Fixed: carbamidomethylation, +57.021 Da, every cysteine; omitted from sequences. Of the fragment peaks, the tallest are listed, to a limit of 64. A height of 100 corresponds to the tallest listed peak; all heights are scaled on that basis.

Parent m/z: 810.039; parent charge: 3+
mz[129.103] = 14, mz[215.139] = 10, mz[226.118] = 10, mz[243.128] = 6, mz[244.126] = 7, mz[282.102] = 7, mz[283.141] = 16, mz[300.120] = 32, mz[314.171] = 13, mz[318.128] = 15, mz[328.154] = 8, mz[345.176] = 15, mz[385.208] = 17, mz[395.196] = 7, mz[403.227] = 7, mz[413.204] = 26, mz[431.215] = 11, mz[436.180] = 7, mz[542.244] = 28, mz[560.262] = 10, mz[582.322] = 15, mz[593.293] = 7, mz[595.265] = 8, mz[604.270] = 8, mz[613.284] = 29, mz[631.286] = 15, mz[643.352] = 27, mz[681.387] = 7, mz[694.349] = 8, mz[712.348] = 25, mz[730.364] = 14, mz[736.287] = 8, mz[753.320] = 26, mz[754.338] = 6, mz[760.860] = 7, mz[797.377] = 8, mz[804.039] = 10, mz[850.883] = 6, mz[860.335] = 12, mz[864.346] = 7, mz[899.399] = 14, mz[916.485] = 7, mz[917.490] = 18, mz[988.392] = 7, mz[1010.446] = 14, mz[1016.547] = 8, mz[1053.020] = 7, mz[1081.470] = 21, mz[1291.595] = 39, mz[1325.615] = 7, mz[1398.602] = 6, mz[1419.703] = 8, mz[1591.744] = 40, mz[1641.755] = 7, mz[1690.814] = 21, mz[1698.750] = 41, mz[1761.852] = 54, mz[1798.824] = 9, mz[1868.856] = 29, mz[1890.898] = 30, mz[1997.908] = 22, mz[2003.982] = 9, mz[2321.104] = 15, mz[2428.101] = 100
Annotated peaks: none made
Match: no reliable match
Measured neutral mass: 2427.095 Da

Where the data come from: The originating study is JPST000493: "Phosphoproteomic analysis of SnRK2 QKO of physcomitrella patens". Sample conditions: organism: Physcomitrella patens. The protein sample was treated with trypsin for digestion. The instrument was TripleTOF 5600.